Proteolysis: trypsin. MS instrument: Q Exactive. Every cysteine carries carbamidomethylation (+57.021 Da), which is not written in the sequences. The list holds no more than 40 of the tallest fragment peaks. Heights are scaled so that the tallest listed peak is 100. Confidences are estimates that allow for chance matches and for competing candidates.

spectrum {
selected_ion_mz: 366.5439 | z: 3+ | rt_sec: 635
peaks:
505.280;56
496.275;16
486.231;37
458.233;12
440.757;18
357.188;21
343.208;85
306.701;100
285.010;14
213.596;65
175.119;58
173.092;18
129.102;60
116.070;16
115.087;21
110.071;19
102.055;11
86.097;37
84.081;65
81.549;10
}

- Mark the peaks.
  175.12 is y1 +R, 343.21 is y3 +PA, 306.70 is y5++ +LR, 357.19 is b3 +AER, 486.23 is b4 +E, 440.76 is y7-NH3++, 505.28 is y8-NH3++, 173.09 is a2, 458.23 is a4, 86.10 is L/I immonium, 102.06 is E immonium

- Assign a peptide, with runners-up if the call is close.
  #1 AERELRPAR: 90%

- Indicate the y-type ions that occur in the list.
  y1, y3 and y5.